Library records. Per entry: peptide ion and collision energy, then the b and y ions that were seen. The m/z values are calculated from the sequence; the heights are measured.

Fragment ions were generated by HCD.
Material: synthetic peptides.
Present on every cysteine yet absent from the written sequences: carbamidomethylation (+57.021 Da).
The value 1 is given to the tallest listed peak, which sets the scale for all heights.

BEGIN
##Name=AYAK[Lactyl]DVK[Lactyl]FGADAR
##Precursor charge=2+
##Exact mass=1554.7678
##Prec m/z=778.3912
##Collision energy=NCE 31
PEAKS
175.119 [0.475][y1] 235.108 [1.000][b2] 246.156 [0.817][y2] 361.183 [0.086][y3]
489.242 [0.495][y5] 506.261 [0.023][b4] 534.274 [0.066][b8 2+] 636.310 [0.478][y6]
661.341 [0.013][y11 2+] 836.426 [0.347][y7] 935.495 [0.201][y8] 1050.521 [0.455][y9]
1250.638 [0.079][y10] 1310.626 [0.021][b11]
END

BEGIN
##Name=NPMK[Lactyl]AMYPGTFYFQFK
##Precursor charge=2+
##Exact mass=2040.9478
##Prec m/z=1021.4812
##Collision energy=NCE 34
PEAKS
147.113 [0.166][y1] 212.103 [0.562][b2] 294.181 [0.211][y2] 343.143 [0.517][b3]
422.240 [0.161][y3] 543.260 [0.276][b4] 567.785 [0.047][y9 2+] 569.308 [0.413][y4]
614.297 [0.352][b5] 732.372 [0.245][y5] 745.337 [0.130][b6] 879.440 [0.119][y6]
908.400 [0.102][b7] 980.488 [0.098][y7] 1037.509 [0.090][y8] 1134.562 [1.000][y9]
1297.625 [0.283][y10] 1428.666 [0.104][y11] 1499.703 [0.131][y12] 1699.819 [0.053][y13]
END

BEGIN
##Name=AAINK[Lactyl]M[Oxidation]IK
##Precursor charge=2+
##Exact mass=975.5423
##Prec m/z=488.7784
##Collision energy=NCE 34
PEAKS
143.081 [0.804][b2] 147.113 [0.375][y1] 260.197 [0.129][y2] 370.208 [0.095][b4]
607.348 [1.000][y4] 834.475 [0.927][y6]
END

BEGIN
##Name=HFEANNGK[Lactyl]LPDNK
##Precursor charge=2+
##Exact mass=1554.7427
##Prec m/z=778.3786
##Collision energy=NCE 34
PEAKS
147.113 [0.195][y1] 261.156 [0.574][y2] 285.135 [0.499][b2] 376.183 [0.106][y3]
414.177 [0.119][b3] 473.235 [1.000][y4] 485.214 [0.067][b4] 586.320 [0.193][y5]
599.257 [0.087][b5] 713.300 [0.069][b6] 770.322 [0.087][b7] 843.457 [0.047][y7]
970.438 [0.348][b8] 1071.543 [0.044][y9] 1083.522 [0.295][b9] 1142.580 [0.096][y10]
1271.623 [0.145][y11] 1295.601 [0.039][b11] 1418.691 [0.131][y12]
END

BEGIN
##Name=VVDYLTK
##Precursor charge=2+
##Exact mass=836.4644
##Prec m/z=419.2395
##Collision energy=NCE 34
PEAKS
147.113 [0.388][y1] 199.144 [0.207][b2] 248.160 [1.000][y2] 314.171 [0.031][b3]
361.245 [0.352][y3] 524.308 [0.384][y4] 639.335 [0.805][y5] 738.403 [0.495][y6]
END

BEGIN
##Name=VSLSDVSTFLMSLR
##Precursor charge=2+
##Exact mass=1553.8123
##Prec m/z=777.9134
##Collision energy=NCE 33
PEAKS
175.119 [0.195][y1] 187.108 [0.178][b2] 288.203 [0.057][y2] 300.192 [0.043][b3]
375.235 [0.085][y3] 387.224 [0.041][b4] 502.251 [0.075][b5] 506.276 [0.170][y4]
619.360 [0.129][y5] 766.428 [0.197][y6] 867.476 [0.273][y7] 954.508 [1.000][y8]
1053.576 [0.388][y9] 1168.603 [0.285][y10] 1255.635 [0.686][y11] 1368.719 [0.106][y12]
1455.751 [0.050][y13]
END

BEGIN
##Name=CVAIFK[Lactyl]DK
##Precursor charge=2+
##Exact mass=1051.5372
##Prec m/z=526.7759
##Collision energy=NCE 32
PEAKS
147.113 [0.297][y1] 260.106 [0.026][b2] 262.140 [0.195][y2] 305.166 [0.079][y4 2+]
331.143 [0.004][b3] 361.708 [0.027][y5 2+] 462.256 [0.358][y3] 609.324 [0.531][y4]
722.408 [0.263][y5] 791.412 [0.008][b6] 793.445 [1.000][y6] 892.514 [0.053][y7]
END

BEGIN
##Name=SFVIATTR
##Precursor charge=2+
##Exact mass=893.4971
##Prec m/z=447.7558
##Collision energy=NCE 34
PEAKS
175.119 [0.308][y1] 235.108 [0.828][b2] 276.167 [0.038][y2] 334.176 [0.130][b3]
377.214 [0.120][y3] 447.260 [0.213][b4] 448.251 [0.733][y4] 561.336 [1.000][y5]
660.404 [0.838][y6] 807.472 [0.015][y7]
END

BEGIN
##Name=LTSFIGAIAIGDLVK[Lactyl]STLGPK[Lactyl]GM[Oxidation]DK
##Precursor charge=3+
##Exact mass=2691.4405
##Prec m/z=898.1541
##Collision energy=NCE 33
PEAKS
147.113 [1.000][y1] 215.139 [0.264][b2] 302.171 [0.106][b3] 449.239 [0.160][b4]
466.197 [0.142][y4] 763.365 [0.453][y6] 820.387 [0.442][y7] 874.503 [0.126][b9]
933.471 [0.137][y8] 945.498 [0.391][y17 2+] 1034.519 [0.243][y9] 1121.551 [0.296][y10]
1159.636 [0.162][b12] 1321.667 [0.211][y11] 1420.735 [0.175][y12]
END

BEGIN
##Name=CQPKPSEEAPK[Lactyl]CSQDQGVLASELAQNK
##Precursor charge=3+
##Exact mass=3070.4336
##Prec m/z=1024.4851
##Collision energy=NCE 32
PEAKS
147.113 [1.000][y1] 261.156 [0.541][y2] 389.214 [0.268][y3] 395.209 [0.148][y7 2+]
460.251 [0.577][y4] 565.314 [0.114][y11 2+] 573.336 [0.121][y5] 629.344 [0.207][y12 2+]
789.410 [0.836][y7] 860.447 [0.786][y8] 956.414 [0.244][b8] 973.531 [0.812][y9]
1027.451 [0.060][b9] 1072.600 [0.283][y10] 1129.621 [0.224][y11] 1257.680 [0.080][y12]
END